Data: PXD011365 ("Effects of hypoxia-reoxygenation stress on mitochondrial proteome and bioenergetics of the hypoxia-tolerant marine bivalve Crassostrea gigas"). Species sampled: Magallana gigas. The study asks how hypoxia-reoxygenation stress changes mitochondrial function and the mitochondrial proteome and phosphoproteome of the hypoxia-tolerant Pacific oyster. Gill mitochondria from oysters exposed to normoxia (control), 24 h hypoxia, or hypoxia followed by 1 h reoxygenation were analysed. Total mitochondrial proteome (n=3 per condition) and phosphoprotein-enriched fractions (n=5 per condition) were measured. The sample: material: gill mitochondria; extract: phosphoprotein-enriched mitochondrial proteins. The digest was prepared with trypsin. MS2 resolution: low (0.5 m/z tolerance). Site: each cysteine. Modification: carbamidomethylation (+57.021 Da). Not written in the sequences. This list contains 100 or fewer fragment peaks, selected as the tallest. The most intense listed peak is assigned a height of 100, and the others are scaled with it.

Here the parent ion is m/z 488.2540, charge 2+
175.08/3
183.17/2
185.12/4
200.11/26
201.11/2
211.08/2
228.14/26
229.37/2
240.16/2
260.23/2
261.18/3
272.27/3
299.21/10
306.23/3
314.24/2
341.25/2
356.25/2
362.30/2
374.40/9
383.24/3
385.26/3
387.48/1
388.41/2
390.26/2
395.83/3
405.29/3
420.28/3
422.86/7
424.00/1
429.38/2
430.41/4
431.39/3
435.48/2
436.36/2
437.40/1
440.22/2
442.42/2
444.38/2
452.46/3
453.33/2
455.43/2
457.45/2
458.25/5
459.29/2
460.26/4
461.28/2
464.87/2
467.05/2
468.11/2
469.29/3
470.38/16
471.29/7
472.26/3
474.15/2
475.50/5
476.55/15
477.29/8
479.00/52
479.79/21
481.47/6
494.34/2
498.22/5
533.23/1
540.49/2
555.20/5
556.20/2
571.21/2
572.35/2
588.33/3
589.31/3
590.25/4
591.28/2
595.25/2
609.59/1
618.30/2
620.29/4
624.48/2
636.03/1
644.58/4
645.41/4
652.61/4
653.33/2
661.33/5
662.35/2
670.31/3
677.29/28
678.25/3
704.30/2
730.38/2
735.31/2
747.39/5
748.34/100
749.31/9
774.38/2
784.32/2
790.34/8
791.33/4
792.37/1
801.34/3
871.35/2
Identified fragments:
y1 175.08
y2 306.23
y3 405.29
y5 620.29
y6 677.29
y7 748.34
b2 228.14
b3 299.21
b4 356.25
b6 571.21
b7 670.31
b8 801.34
y7-18 730.38
a2 200.11
precursor-18^2 479.00
y6 M+1 678.25
y7 M+1 749.31
Sequence: NIAGSQVMR [very high]
Modified residues: none; Monoisotopic mass: 974.4967 Da; Bond coverage: 6 of 8